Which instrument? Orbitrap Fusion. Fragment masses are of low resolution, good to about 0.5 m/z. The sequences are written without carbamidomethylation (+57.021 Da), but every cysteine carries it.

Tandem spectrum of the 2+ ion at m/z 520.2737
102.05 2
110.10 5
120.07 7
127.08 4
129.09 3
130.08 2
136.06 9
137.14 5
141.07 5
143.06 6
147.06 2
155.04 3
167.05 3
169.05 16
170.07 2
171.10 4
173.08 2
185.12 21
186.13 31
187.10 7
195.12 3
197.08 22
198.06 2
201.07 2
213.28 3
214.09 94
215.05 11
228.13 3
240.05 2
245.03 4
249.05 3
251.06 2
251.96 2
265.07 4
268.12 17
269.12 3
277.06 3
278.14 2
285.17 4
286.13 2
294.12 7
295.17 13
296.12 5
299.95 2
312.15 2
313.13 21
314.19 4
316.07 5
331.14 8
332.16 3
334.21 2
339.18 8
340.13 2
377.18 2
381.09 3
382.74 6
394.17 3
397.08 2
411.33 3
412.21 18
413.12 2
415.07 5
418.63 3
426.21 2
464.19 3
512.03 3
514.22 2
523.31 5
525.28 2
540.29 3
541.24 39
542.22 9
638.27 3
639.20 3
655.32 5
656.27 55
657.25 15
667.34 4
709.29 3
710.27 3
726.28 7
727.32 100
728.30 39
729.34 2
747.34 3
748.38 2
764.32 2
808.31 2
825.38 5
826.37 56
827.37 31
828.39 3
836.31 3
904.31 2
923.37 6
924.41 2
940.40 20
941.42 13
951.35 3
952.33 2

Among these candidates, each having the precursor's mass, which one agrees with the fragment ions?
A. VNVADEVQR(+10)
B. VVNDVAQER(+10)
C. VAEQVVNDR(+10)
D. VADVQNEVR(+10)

It's A: VNVADEVQR(+10). b and y ions with a match: 9 for A, 6 for B, 4 for C and 6 for D.

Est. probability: 99%
Ion assignments: y1 +R(+10) (185.12), y3 +VQ (412.21), y4 +E (541.24), y5 +D (656.27), y6 +A (727.32), y7 +V (826.37), y8 +N (940.40), b2 +VN (214.09), y1-H2O (167.05), y3-H2O (394.17), y4-H2O (523.31), y5-H2O (638.27), y8-NH3 (923.37), b2-NH3 (197.08), a2 (186.13), a3 (285.17), b3-H2O or y2-H2O (295.17), y2 or b3 (313.13), y3 isotope (413.12), y4 isotope (542.22), y5 isotope (657.25), y6 isotope (728.30), y7 isotope (827.37), y8-NH3 isotope (924.41), y8 isotope (941.42)